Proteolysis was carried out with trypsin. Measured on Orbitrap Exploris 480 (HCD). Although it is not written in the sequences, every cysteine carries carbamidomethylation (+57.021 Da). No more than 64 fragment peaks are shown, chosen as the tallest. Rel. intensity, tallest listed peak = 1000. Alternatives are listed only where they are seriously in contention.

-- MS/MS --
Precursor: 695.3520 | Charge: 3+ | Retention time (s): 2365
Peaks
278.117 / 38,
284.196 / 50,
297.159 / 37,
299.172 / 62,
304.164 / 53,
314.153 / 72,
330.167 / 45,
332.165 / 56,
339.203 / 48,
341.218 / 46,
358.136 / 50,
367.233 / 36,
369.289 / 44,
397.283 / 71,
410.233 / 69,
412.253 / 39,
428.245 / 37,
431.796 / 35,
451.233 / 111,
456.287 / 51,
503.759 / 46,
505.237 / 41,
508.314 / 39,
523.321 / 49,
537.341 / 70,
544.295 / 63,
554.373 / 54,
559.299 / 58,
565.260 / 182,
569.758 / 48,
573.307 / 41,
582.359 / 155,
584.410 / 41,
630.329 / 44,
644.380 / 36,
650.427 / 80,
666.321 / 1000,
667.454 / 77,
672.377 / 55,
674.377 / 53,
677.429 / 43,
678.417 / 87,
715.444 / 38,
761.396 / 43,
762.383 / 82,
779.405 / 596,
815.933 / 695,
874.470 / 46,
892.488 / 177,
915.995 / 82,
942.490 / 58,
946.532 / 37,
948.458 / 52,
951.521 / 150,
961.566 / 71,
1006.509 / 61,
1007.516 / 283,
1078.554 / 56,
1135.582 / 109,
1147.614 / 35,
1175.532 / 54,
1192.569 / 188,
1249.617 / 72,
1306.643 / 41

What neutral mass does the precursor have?
In daltons, 2083.034, from (m/z − 1.00728) × 3.

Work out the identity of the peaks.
{"304.164": "y(2)", "451.233": "y(3)", "666.321": "y(5)", "779.405": "y(6)", "892.488": "y(7)", "1007.516": "y(8)", "1078.554": "y(9)", "1135.582": "y(10)", "1249.617": "y(11)", "332.165": "b(3)", "559.299": "b(6)", "672.377": "b(7)", "1006.509": "b(10)", "1192.569": "b(12)", "761.396": "y(6)-H2O", "762.383": "y(6)-NH3", "874.470": "y(7)-H2O", "314.153": "b(3)-H2O", "1175.532": "b(12)-NH3", "644.380": "a(7)", "341.218": "internal LGGL", "358.136": "internal NGAD"}

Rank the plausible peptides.
1. IMSLGGLYNGADLLTNFER (very high, 99%)

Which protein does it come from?
Peptidase, S8A (Subtilisin) subfamily (MXAN_0653, Q1DEK2), residues 396 to 414.

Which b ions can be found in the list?
b3, b6, b7, b10 and b12.

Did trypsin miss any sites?
Count: 0.